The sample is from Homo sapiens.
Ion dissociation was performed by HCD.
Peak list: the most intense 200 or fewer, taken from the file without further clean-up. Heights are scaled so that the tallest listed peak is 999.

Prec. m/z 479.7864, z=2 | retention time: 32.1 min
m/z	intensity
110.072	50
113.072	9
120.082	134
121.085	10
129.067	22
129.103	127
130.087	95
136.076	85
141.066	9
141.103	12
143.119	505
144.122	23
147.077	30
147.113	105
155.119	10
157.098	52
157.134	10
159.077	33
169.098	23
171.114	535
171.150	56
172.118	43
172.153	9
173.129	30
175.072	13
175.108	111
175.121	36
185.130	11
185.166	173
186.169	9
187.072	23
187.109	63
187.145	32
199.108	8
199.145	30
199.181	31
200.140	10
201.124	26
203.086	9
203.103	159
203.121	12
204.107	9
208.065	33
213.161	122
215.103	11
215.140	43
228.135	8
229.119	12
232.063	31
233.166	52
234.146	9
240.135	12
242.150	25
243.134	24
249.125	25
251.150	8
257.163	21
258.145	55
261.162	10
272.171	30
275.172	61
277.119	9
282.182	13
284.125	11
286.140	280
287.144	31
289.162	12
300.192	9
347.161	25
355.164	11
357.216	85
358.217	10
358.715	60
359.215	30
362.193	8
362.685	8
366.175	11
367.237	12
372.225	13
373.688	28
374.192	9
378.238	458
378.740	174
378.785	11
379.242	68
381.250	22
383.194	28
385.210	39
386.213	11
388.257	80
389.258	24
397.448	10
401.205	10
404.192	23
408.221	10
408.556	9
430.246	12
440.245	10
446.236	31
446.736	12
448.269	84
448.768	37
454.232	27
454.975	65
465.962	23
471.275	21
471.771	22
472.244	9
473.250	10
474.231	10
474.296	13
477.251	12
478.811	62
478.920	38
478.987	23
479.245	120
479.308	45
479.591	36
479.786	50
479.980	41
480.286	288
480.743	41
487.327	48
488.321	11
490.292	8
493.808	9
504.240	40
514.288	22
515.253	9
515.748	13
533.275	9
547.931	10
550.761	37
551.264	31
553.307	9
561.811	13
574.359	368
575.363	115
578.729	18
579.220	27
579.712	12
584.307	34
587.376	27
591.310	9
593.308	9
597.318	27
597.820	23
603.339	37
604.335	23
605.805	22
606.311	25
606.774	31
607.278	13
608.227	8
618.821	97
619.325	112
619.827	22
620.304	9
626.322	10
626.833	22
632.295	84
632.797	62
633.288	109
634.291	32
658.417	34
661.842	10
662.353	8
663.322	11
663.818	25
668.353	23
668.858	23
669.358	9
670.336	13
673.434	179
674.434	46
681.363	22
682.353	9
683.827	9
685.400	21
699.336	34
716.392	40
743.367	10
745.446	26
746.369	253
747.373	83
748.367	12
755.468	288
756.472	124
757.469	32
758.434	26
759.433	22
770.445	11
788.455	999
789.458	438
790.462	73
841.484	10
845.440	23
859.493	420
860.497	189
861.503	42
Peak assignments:
mz,ion
129.103,y1-H2O
130.087,y1-NH3
143.119,a2
144.122,a2 isotope
147.113,y1
159.077,internal AD-CO
169.098,internal VS-H2O
171.114,b2
172.118,b2 isotope
185.166,internal VL-CO
186.169,internal VL-CO isotope
187.072,internal AD
187.109,internal VS
213.161,internal VL
215.103,internal DV
242.150,internal LQ
257.163,y2-H2O
258.145,a3
275.172,y2
282.182,internal SVL-H2O
286.140,b3
287.144,b3 isotope
300.192,internal SVL
357.216,a4
358.217,a4 isotope
385.210,b4
386.213,b4 isotope
388.257,y3
389.258,y3 isotope
401.205,internal DVSV
430.246,y8++
454.232,b5-H2O
471.275,p-NH3++
472.244,b5
479.786,p++
487.327,y4
574.359,y5
575.363,y5 isotope
673.434,y6
674.434,y6 isotope
770.445,y7-H2O
788.455,y7
789.458,y7 isotope
790.462,y7 2nd isotope
841.484,y8-H2O
859.493,y8
860.497,y8 isotope
861.503,y8 2nd isotope
Peptide: VADVSVLQK
Posterior probability: 99%
PTMs: none | Precursor mass error: +9.1 ppm | Explained intensity: 50% | Order taken from the database: none